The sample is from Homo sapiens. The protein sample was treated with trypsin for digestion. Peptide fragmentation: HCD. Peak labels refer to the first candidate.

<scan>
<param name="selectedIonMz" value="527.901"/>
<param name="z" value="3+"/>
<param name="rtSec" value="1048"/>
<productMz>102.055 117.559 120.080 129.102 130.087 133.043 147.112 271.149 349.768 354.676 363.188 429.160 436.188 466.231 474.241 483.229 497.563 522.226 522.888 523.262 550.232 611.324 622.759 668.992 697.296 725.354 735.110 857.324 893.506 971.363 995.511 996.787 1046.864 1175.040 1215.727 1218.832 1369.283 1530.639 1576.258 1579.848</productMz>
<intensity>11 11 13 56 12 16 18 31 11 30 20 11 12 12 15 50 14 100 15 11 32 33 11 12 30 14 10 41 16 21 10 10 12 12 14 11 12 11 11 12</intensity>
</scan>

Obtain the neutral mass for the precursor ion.
By the relation M = (m/z − 1.00728) × 3, M is 1580.681 Da.

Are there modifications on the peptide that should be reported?
Yes: carbamidomethylation on C7 and carbamidomethylation on C10.

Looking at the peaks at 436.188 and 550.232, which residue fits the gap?
The gap equals 114.044 and corresponds to asparagine (N), which has a residue mass of 114.043.

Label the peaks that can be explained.
102.055 [immonium E] | 120.080 [immonium F] | 129.102 [y1-H2O] | 130.087 [y1-NH3] | 133.043 [immonium C(cam)] | 147.112 [y1] | 271.149 [b2] | 354.676 [b6-NH3 2+] | 363.188 [b6 2+] | 429.160 [y6 2+] | 436.188 [y3] | 483.229 [b4] | 522.226 [prec-NH3 3+] | 550.232 [y4] | 611.324 [b5] | 697.296 [y5] | 725.354 [b6] | 857.324 [y6] | 971.363 [y7]

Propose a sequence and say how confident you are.
1) RNPDKNC(cam)FNC(cam)EK (99%)

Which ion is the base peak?
The peak at m/z 522.226 is the ion prec-NH3 3+, which here means the whole peptide after loss of ammonia.

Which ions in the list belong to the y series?
y1, y3, y4, y5, y6 and y7.

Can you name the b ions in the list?
b2, b4, b5 and b6.